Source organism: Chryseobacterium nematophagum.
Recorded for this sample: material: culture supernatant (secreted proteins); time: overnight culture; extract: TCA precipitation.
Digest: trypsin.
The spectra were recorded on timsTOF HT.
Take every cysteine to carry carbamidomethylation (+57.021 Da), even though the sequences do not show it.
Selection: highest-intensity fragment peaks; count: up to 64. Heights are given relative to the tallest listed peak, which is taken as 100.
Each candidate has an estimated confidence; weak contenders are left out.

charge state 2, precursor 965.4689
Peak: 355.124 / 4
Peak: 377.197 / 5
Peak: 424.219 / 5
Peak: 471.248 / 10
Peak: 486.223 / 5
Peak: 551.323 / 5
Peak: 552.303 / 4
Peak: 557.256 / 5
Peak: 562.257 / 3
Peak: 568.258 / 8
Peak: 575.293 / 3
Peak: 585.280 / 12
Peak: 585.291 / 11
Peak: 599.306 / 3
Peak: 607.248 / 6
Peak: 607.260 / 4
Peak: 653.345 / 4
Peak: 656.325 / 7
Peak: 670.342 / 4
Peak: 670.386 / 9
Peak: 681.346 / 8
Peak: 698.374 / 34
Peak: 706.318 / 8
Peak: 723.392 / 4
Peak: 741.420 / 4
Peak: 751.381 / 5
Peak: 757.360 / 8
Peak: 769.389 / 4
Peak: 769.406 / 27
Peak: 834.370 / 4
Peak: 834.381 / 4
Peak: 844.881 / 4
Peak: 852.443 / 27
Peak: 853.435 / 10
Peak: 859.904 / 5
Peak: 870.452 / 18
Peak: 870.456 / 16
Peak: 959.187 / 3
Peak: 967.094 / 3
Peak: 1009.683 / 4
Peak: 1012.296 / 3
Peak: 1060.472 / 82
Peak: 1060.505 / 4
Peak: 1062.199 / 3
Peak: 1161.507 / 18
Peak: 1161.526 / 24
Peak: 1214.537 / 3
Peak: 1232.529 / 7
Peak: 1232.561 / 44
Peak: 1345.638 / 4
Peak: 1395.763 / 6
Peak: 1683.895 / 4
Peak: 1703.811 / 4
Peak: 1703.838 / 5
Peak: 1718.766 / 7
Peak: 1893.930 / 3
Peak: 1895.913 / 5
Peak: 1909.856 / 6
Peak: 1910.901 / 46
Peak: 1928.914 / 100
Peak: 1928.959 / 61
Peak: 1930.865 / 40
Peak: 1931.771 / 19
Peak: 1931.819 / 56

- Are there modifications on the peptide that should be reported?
  No, there is none to report.

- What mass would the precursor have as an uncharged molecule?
  Take the m/z, subtract 1.00728, multiply what remains by 2, and you get 1928.923 Da.

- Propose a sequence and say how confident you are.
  {"IVEENIATPEQVDDAMR": 0.99}

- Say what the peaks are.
  377.197 → y3
471.248 → b4
486.223 → int EENI
568.258 → b5-17
585.291 → b5
607.248 → y5
681.346 → b6-17
698.374 → b6
706.318 → y6
741.420 → a7
769.406 → b7
834.381 → y7
852.443 → b8-18
853.435 → b8-17
870.456 → b8
1060.472 → y9
1161.526 → y10
1214.537 → y11-18
1232.561 → y11
1345.638 → y12

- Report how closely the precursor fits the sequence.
  The calculated m/z equals 965.4648; accordingly, the error equals +4.3 ppm.

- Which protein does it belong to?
  3-hydroxybutyryl-CoA dehydrogenase (D1631_00785, A0A3M7TBA6), residues 200 to 216 (other genes whose proteins hold it: 1).